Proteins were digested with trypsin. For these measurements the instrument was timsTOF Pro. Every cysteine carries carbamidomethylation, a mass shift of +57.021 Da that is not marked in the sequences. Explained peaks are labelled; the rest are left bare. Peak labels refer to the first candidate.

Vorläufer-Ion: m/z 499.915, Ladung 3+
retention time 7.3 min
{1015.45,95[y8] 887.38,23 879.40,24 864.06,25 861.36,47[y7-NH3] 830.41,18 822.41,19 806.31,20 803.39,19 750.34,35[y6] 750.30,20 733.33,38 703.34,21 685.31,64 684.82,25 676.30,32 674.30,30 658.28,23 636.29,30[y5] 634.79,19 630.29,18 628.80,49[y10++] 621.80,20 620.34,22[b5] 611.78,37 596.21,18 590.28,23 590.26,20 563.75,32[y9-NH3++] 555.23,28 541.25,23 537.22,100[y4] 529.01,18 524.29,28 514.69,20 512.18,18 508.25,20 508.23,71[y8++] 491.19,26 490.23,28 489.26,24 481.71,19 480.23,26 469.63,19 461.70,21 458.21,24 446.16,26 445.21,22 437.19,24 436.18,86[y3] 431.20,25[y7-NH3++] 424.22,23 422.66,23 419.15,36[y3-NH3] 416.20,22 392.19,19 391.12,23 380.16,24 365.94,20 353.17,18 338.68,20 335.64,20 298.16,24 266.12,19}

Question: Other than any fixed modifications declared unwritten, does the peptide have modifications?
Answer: No modifications to list.

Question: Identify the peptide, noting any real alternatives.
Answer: LQLQHQNVTCEK 99%